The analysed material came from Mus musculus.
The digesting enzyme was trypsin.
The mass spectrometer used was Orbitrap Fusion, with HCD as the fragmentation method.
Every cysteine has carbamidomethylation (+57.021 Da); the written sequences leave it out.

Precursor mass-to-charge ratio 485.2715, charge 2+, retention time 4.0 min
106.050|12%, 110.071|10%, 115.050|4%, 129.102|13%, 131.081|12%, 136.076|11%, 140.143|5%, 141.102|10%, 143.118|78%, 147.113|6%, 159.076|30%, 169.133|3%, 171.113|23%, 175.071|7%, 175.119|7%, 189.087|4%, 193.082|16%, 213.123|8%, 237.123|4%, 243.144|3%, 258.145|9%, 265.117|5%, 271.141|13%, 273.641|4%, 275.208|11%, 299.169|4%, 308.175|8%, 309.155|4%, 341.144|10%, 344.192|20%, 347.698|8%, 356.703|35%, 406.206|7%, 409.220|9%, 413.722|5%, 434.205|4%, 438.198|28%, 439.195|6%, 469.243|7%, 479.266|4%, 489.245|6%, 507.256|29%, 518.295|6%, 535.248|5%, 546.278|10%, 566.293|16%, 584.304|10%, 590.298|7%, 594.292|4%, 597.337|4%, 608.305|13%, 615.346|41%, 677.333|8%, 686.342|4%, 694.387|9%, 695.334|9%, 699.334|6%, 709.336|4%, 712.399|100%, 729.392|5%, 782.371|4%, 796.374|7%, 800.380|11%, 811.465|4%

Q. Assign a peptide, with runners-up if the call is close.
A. SAVPPGADKK
Posterior probability: 99%

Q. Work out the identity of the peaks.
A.
- y1-18, 129.102
- a2, 131.081
- y1, 147.113
- b2, 159.076
- b3, 258.145
- y2, 275.208
- y6-18^2, 299.169
- y6^2, 308.175
- internal-PGAD, 341.144
- y7-18^2, 347.698
- y7^2, 356.703
- internal-PPGAD, 438.198
- internal-PGADK, 469.243
- y5, 518.295
- internal-PPGADK, 566.293
- y6-18, 597.337
- y6, 615.346
- y7-18, 694.387
- b8, 695.334
- y7, 712.399
- y8, 811.465

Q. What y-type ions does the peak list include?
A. y1, y2, y5, y6, y7 and y8.

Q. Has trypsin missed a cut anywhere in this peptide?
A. Missed cleavage count: 1; located after K9.